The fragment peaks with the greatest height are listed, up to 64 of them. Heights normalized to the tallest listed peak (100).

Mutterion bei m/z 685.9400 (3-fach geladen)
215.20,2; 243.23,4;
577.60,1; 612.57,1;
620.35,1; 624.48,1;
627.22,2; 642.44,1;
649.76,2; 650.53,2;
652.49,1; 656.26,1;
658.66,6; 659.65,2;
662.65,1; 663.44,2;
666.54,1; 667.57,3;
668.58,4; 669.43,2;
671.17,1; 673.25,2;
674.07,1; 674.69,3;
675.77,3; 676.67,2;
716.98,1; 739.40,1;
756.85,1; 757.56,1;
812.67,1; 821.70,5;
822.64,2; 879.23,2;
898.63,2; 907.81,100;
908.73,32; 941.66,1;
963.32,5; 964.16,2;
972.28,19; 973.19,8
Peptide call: IEGDEEMHC(pam)SDDGFWSK
Confidence: moderate
Close rivals: nothing close
Marked peaks:
* 215.20 = a2
* 243.23 = b2
* 821.70 = y13^2
* 879.23 = y14^2
* 907.81 = y15^2
* 972.28 = y16^2

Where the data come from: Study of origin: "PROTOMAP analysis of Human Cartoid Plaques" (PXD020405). Derived from Homo sapiens. Recorded for this sample: material: carotid atherosclerotic plaque tissue; clinical group: carotid atherosclerosis; method: SDS-PAGE in-gel tryptic digest, label-free LC-MS/MS; fraction: gel band 3. Proteins were subjected to digestion with trypsin. Fragmentation by CID. The fragment scans are low resolution (about ±0.5 m/z).